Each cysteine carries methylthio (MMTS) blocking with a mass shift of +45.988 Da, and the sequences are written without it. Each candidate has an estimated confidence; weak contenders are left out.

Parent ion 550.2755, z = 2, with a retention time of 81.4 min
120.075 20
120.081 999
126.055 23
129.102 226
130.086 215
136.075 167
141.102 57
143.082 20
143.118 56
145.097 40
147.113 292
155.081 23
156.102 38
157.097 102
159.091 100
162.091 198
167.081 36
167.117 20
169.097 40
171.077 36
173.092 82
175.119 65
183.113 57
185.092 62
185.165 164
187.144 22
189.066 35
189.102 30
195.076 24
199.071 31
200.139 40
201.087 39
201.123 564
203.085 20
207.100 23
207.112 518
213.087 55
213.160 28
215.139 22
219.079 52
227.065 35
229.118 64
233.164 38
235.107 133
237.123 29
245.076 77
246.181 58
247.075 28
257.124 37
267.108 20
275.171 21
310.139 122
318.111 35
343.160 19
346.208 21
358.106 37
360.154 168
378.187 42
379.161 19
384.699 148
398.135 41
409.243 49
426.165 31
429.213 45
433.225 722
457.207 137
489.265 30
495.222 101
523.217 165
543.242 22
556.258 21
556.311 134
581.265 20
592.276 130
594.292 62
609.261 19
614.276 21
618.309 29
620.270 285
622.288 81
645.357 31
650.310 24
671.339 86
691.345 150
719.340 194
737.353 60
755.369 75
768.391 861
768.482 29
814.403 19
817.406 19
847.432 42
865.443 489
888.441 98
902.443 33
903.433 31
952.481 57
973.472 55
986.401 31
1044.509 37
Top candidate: FSPPDFYVK
Match confidence: almost certain, 99%
Calculated mass: 1098.5386 Da
Error: -2.0 ppm
Residues whose order the peaks leave open: none
Fragment assignments: y1 (147.113) | y2 (246.181) | y3 (409.243) | y4 (556.311) | y5 (671.339) | y6 (768.391) | y6^2 (384.699) | y7 (865.443) | y7^2 (433.225) | y8 (952.481) | b2 (235.107) | b4 (429.213) | y1-H2O (129.102) | y1-NH3 (130.086) | y7-H2O (847.432) | a2 (207.112) | int(SP-CO) (157.097) | int(SP-H2O) (167.081) | int(SP) (185.092) | int(PD) (213.087) | int(PPD) (310.139) | int(PDF) (360.154) | int(DFY) (426.165) | int(PPDF) (457.207) | int(PDFY) (523.217) | int(PPDFY) (620.270) | int(PDFYV) (622.288) | int(PPDFYV) (719.340) | immonium F (120.081) | immonium Y (136.075)
Probable co-eluting peptide: DLEDMAAFHEDNLK (3+, m/z 549.92): b2 (229.118) | y4 (489.265) | y5 (618.309) | y6 (755.369) | y8 (973.472) | y9 (1044.509)

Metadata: Sample from Marchantia polymorpha. Digestion enzyme: trypsin. The fragmentation method was HCD, and the measurements were made on Orbitrap Exploris 480.